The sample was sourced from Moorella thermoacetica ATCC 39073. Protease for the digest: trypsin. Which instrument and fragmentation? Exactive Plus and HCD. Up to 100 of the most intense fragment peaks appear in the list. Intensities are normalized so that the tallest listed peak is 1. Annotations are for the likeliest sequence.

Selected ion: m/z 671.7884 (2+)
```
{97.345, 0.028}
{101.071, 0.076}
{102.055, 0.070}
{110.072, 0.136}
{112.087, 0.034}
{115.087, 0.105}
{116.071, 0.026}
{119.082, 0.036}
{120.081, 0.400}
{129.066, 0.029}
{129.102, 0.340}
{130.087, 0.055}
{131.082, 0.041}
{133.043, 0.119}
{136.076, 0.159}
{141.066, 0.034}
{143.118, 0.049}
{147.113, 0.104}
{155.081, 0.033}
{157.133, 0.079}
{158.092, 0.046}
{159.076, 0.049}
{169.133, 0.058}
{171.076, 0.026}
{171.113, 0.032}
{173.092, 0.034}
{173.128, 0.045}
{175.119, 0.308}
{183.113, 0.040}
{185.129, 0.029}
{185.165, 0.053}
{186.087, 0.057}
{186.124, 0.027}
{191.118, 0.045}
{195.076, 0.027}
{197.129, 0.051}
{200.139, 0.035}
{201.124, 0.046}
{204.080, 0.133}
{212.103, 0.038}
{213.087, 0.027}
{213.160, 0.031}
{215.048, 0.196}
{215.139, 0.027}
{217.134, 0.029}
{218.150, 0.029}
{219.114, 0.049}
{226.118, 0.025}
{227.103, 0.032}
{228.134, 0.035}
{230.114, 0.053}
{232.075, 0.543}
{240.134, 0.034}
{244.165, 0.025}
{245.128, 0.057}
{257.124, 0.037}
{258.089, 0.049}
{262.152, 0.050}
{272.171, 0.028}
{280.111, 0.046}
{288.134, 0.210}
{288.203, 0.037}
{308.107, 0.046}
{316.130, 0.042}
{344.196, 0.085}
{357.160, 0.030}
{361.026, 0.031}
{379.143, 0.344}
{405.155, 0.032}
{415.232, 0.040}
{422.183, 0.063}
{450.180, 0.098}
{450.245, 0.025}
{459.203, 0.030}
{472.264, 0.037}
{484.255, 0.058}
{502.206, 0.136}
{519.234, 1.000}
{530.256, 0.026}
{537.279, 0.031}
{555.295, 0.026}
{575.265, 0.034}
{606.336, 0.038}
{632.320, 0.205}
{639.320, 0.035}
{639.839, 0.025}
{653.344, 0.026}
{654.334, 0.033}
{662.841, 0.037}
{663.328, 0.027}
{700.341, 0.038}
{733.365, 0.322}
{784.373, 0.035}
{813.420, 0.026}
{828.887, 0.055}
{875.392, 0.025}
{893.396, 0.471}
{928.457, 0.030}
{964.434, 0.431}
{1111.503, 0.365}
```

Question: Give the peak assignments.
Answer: 519.234: y4; 232.075: b2; 893.396: y7; 964.434: y8; 120.081: immonium F; 1111.503: y9; 379.143: b3; 733.365: y6; 175.119: y1; 632.320: y5; 502.206: y4-NH3; 204.080: a2; 133.043: immonium C(cam); 450.180: b4; 422.183: y3; 197.129: int. TI-H2O; 262.152: y2; 219.114: int. FA; 258.089: int. PC(cam); 158.092: y1-NH3; 280.111: int. C(cam)F-CO; 308.107: int. C(cam)F; 191.118: int. FA-CO; 112.087: immonium R-NH3; 405.155: y3-NH3; 215.139: int. TI; 875.392: y7-H2O

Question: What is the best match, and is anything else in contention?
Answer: AC(cam)FAC(cam)TIPC(cam)SR
Match probability: 0.99
Alternative assignments: n/a